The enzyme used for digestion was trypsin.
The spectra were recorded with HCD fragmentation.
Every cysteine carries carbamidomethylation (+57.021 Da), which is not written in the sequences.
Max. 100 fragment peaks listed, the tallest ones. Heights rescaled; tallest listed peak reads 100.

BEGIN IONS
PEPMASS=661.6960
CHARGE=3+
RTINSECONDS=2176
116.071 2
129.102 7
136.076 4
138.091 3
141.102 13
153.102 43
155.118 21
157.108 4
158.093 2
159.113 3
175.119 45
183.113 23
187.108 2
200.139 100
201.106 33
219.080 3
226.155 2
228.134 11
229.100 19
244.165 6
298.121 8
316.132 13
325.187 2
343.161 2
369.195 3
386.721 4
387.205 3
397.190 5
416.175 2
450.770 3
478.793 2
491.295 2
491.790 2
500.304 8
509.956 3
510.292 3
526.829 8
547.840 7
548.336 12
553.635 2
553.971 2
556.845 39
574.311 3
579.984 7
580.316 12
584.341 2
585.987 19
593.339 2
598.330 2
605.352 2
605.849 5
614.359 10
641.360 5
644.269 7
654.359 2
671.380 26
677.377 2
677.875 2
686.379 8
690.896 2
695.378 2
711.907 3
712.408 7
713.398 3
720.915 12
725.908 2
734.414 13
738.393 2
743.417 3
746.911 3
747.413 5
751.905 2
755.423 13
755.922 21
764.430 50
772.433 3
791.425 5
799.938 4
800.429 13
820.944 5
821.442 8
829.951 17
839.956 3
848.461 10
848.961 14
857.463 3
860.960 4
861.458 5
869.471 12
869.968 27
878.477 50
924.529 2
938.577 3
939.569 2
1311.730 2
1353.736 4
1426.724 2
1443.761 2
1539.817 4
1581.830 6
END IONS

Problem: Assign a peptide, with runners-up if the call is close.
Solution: NIPMSVNDIVKPGMRRR, probability 99%

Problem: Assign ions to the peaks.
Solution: 200.139 a2+; 764.430 y13++; 878.477 y15++; 175.119 y1+; 556.845 y9++; 201.106 int(PM-CO); 869.968 y15-NH3++; 671.380 y11++; 755.922 y13-NH3++; 229.100 int(PM); 585.987 y15+++; 829.951 y14++; 316.132 int(PMS); 720.915 y12++; 869.471 y15-H2O++; 548.336 y9-NH3++; 228.134 b2+; 614.359 y10++; 821.442 y14-NH3++; 500.304 y8++; 298.121 int(PMS-H2O); 644.269 int(PMSVND); 712.408 y12-NH3++; 244.165 y3++; 605.849 y10-NH3++; 820.944 y14-H2O++; 157.108 y1-H2O+; 386.721 y6++; 159.113 int(SV-CO); 450.770 y7++; 772.433 y6+; 219.080 int(MS); 711.907 y12-H2O++; 416.175 int(SVND); 605.352 y10-H2O++; 158.093 y1-NH3+; 553.971 y14+++ iso1; 325.187 b3+; 491.790 y8-NH3++; 343.161 int(NDI); 187.108 int(SV); 553.635 y14+++; 226.155 int(KP)